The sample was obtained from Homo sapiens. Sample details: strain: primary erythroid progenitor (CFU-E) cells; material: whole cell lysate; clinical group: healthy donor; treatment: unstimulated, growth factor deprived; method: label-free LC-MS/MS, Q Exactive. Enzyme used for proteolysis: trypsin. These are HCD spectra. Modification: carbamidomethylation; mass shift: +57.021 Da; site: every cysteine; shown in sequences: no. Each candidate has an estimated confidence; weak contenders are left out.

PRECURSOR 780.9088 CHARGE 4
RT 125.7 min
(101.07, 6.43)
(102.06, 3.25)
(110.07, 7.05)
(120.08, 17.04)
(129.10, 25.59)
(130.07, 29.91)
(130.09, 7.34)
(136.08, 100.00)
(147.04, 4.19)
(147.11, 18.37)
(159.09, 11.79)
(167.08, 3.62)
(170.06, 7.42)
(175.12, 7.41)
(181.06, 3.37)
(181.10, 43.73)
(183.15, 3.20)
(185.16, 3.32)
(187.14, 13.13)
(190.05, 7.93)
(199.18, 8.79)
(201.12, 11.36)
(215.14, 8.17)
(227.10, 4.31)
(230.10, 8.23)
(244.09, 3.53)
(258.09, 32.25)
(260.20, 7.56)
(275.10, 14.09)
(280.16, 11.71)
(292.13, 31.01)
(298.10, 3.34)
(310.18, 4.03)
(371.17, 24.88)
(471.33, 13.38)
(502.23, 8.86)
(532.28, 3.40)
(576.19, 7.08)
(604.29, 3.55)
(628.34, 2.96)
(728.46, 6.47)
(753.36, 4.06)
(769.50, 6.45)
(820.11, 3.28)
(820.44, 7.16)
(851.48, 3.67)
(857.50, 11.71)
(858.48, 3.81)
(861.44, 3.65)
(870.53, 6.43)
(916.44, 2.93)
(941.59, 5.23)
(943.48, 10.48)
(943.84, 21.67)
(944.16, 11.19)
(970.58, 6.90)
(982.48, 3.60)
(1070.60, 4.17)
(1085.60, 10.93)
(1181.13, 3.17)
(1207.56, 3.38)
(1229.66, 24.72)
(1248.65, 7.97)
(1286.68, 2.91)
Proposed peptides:
* YQPCLPSTQEDVINKYLEATGQLPVKK as its M+1 isotope (90%)
PTMs: only the fixed ones; Backbone bonds with an ion: 10 of 26; Order taken from the database: Y1-Q2, P3-L5, S7-V12, I13-L17, G21-L23, P24-K26
Assigned peaks:
147.11,y1+
471.33,y4+
769.50,y7+
870.53,y8+
941.59,y9+
1070.60,y10+
851.48,y15++
1181.13,y21++
1229.66,y22++
820.11,y22+++
292.13,b2+
129.10,y1-H2O+
130.09,y1-NH3+
275.10,b2-NH3+
371.17,b3-H2O+
101.07,Q immonium
102.06,E immonium
136.08,Y immonium
820.44,y22+++ 13C